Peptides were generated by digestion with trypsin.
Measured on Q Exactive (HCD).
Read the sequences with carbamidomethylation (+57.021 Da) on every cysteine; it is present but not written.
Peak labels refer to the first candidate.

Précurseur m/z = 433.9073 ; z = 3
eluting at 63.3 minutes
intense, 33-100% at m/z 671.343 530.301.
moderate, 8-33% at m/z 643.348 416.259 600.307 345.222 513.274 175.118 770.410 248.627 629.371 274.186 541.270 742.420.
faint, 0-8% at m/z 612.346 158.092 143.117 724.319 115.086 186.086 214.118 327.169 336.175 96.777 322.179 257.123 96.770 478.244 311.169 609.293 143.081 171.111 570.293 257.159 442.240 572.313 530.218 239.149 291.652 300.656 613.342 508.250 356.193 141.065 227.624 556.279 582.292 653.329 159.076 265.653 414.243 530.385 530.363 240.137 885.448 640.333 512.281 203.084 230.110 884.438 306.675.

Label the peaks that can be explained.
175.118,y1
274.186,y2
345.222,y3
416.259,y4
530.301,y5
265.653,y5^2+
629.371,y6
442.240,b4
600.307,b6
300.656,b6^2+
671.343,b7
336.175,b7^2+
770.410,b8
478.244,b10^2+
158.092,y1-NH3
257.159,y2-NH3
513.274,y5-NH3
612.346,y6-NH3
306.675,y6-NH3^2+
239.149,b2-NH3
582.292,b6-H2O
291.652,b6-H2O^2+
653.329,b7-H2O
327.169,b7-H2O^2+
414.243,a4
572.313,a6
643.348,a7
742.420,a8
115.086,AA-CO internal
141.065,TG-H2O internal
143.081,AA internal
143.117,AV-CO internal
159.076,TG internal
171.111,AV internal
186.086,NA internal
214.118,VN internal
230.110,TGA internal
257.123,NAA internal
356.193,AVNA internal

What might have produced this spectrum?
VRGETGAVNAAVR (prob. 99%)

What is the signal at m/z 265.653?
Ion: y5^2+. m/z: 265.653. Corresponds to the last 5 residues (NAAVR), charge 2+.

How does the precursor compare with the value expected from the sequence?
The mass error is -4.2 ppm, as the calculated m/z is 433.9091.

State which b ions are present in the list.
b4, b6, b7, b8 and b10.

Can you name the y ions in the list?
y1, y2, y3, y4, y5 and y6.